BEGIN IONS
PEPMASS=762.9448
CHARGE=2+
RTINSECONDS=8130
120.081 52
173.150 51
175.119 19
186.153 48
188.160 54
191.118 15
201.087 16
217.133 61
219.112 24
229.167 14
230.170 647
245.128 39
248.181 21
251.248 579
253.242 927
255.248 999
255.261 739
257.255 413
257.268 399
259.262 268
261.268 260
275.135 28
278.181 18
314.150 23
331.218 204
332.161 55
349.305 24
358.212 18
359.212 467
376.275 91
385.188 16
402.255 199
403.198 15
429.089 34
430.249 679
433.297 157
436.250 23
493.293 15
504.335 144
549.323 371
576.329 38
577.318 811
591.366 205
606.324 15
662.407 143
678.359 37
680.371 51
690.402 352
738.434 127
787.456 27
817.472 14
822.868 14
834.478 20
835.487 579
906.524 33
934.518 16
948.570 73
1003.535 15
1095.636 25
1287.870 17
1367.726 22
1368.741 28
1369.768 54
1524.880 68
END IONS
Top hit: [+229.1629]-EAFLPFSAGK[+229.1629]
Match confidence: 99%
Modifications: a TMT 6/10/11-plex tag on the N-terminus and a TMT 6/10/11-plex tag on K10; Chemical formula: C67[13C]8H115N13[15N]2O18; Error: -0.2 ppm; Matched intensity: 52%; Bond coverage: 9 of 9; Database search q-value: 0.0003; Protein match: Cytochrome P450, family 2, subfamily N, polypeptide 13 (A0A3Q2DNG2); Location: 85-94; Observed mass: 1523.875 Da
Peak annotations:
376.275: y1
433.297: y2
504.335: y3
591.366: y4
738.434: y5
835.487: y6
948.570: y7
1095.636: y8
359.212: b1
430.249: b2
577.318: b3
690.402: b4
787.456: b5
934.518: b6
817.472: y6-H2O
1003.535: b7-H2O
331.218: a1
402.255: a2
549.323: a3
662.407: a4
906.524: a6
1524.880: p
191.118: internal AF-CO
217.133: internal PF-CO
219.112: internal AF
245.128: internal PF
314.150: internal PFS-H2O
332.161: internal PFS
358.212: internal FLP
403.198: internal PFSA
120.081: immonium F
230.170: whole tag

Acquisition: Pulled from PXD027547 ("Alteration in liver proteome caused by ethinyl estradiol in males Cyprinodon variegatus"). This one is from Cyprinodon variegatus. Recorded for this sample: run type: fraction series; material: liver; sex: male; TMT mix: 5 ethinyl estradiol 100 ng/L pools and 5 solvent control (DMSO) pools; time: 7 days exposure. Peptides were produced with trypsin as the protease. Mass spectrometer: LTQ Orbitrap Elite.